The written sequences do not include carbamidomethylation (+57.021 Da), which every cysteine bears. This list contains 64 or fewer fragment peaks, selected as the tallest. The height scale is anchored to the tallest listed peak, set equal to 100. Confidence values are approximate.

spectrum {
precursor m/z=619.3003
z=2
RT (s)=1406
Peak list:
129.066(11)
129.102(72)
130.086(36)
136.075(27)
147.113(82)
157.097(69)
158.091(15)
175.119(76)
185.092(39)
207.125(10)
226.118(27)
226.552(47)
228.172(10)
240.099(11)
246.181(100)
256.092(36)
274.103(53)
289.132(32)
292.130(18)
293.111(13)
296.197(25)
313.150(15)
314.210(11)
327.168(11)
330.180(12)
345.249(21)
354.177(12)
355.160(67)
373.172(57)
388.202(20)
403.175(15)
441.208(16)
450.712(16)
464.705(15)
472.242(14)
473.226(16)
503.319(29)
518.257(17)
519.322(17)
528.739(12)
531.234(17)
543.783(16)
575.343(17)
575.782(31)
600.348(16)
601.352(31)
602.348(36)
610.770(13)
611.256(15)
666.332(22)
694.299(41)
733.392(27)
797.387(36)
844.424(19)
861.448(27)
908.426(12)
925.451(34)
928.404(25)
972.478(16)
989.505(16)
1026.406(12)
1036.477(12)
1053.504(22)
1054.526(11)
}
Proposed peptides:
1. SPQQMM[Oxidation]SSVVK (leaning)
2. SPQQM[Oxidation]MSSVVK (doubtful)
Localization is not certain.
Peak annotations (top candidate): [(246.181, "y2"), (147.113, "y1"), (129.102, "y1-H2O"), (157.097, "a2"), (185.092, "b2"), (797.387, "y7"), (602.348, "y6-CH4SO"), (130.086, "y1-NH3"), (925.451, "y8"), (575.782, "y10(2+)"), (861.448, "y8-CH4SO"), (733.392, "y7-CH4SO"), (1053.504, "y9"), (345.249, "y3"), (543.783, "y10-CH4SO(2+)"), (441.208, "b4"), (989.505, "y9-CH4SO"), (313.150, "b3"), (1036.477, "y9-NH3"), (354.177, "int PQQ"), (908.426, "y8-NH3"), (228.172, "y2-H2O")]

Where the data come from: Species of origin: Fervidobacterium pennivorans DSM 9078. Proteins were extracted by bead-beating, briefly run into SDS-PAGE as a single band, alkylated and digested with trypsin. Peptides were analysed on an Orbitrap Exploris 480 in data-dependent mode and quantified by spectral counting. The sample: strain: DSM 9078; genome: CP003260. Enzyme used for proteolysis: trypsin. Note that the instrument was Orbitrap Exploris 480.